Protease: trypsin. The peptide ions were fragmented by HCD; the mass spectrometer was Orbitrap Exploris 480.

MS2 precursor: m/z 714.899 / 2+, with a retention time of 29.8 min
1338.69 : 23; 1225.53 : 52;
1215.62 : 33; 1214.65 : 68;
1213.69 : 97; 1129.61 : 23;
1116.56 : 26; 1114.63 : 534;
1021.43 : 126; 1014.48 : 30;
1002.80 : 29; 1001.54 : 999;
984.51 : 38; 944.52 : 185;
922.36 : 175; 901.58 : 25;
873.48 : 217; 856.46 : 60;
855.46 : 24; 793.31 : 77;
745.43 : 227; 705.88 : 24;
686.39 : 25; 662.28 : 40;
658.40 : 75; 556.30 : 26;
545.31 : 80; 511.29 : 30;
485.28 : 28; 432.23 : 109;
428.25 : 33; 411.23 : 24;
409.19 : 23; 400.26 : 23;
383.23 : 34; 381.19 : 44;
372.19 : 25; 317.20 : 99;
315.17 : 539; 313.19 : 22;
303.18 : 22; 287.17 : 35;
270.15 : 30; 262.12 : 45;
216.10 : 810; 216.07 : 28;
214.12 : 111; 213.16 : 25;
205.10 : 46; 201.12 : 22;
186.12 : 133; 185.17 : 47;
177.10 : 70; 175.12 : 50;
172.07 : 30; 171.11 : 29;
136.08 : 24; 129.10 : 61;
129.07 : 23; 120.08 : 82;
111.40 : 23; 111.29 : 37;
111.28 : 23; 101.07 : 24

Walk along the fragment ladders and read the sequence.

Precursor neutral mass is 1427.783 Da (m/z 714.899, charge state 2+).

y-ion ladder, read starting at the C-terminus, from H2O plus a proton (19.018):
y1 175.12: +156.10 = R
y3 317.20: +142.08 = a gap consistent with A + A
y4 432.23: +115.03 = D
y5 545.31: +113.08 = L/I
y7 745.43: +200.12 = a gap (could be L/I + S, or T + V, in either order)
y8 873.48: +128.05 = Q
y9 944.52: +71.04 = A
y10 1001.54: +57.02 = G
y11 1114.63: +113.09 = L/I
y12 1213.69: +99.06 = V
MH+ - last y ion: 215.10 = a gap (could be N + T, or Q + S, in either order)

b ladder from the N-terminus, baseline proton = 1.007:
b2 216.10: +215.09 = a gap (could be N + T, or Q + S, in either order)
b3 315.17: +99.07 = V
b4 428.25: +113.08 = L/I
b5 485.28: +57.03 = G

Sequence with mass gaps: <gap 215.09>VLGAQ<gap 200.12>LD<gap 142.08>R. Leu and Ile weigh the same, so both are written L.

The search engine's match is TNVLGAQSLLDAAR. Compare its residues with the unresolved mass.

215.09: TN, 215.091 by calculation
200.12: SL, 200.116 by calculation
142.08: AA, 142.074 by calculation
Calculated mass 1427.773 Da; observed 1427.783 Da.

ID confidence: 0.99
Peaks accounted for: imm(Q) at 101.07; internal GA at 129.07; internal LG at 171.11; y1 at 175.12; internal VL-CO at 185.17; internal NV-CO at 186.12; internal SL at 201.12; internal VL at 213.16; internal NV at 214.12; b2 at 216.10; a3 at 287.17; b3 at 315.17; y3 at 317.20; a4 at 400.26; b4-NH3 at 411.23; b4 at 428.25; y4 at 432.23; b5 at 485.28; y5 at 545.31; y7 at 745.43; y8-NH3 at 856.46; y8 at 873.48; y9 at 944.52; y10-NH3 at 984.51; y10 at 1001.54; y11 at 1114.63; y12 at 1213.69
Probable second peptide in the scan: GFGFVEMDDEGAR [z=2] - b2 at 205.10; b3 at 262.12; y3 at 303.18; b4 at 409.19; y6 at 662.28; y8 at 922.36; y9 at 1021.43; y11 at 1225.53